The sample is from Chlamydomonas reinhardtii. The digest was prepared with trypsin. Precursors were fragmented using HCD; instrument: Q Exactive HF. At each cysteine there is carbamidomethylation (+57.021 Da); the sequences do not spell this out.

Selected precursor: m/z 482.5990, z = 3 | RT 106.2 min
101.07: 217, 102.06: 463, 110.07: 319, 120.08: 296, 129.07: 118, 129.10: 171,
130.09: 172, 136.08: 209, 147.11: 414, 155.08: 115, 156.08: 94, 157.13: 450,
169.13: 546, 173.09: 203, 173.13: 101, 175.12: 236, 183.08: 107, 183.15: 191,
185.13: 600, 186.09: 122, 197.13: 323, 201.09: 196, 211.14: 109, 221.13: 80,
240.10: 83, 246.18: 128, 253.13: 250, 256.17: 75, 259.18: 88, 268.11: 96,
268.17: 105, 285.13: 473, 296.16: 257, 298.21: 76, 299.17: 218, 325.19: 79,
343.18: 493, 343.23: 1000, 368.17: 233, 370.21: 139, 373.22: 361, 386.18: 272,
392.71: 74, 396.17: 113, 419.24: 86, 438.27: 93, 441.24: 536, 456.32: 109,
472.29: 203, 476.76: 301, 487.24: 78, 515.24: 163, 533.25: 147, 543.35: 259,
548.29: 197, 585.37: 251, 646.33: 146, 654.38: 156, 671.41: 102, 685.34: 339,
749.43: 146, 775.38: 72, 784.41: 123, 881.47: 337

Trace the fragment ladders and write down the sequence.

Taking the precursor at m/z 482.5990 with its charge of 3+, we get a neutral mass of 1444.775 Da.

y series, C-terminal residue first, counted from water plus a proton (19.018):
y1 147.11: +128.09 = K
y2 246.18: +99.07 = V
y3 343.23: +97.05 = P
y4 456.32: +113.09 = L/I
y5 543.35: +87.03 = S
y6 671.41: +128.06 = Q
From the end of the y ladder to the whole peptide (MH+): 774.37 = a gap of unknown composition

The b series goes from the N-terminus, and its starting value is a proton (1.007):
b2 285.13: +284.12 = a gap that fits F + H (order open)
b3 386.18: +101.05 = T
b4 533.25: +147.07 = F
b5 646.33: +113.08 = L/I
b6 775.38: +129.05 = E

Putting the steps together: [284.12]TFLEQSLPVK. This is not a full sequence. Read L as L or I.

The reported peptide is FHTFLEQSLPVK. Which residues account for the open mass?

284.12 Da is FH, whose residues add up to 284.127.
The whole peptide comes to 1444.771 Da, against 1444.775 measured.

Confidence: 99%
Annotation:
101.07,immonium Q
102.06,immonium E
110.07,immonium H
120.08,immonium F
129.10,y1-H2O
130.09,y1-NH3
147.11,y1
246.18,y2
285.13,b2
343.23,y3
368.17,b3-H2O
386.18,b3
456.32,y4
515.24,b4-H2O
533.25,b4
543.35,y5
646.33,b5
654.38,y6-NH3
671.41,y6
775.38,b6
Apparently also in the isolation window: ILHSINALLVPTR/3 at m/z 482.97, with y1 175.12, y3 373.22, y4 472.29, y5 585.37, b7 749.43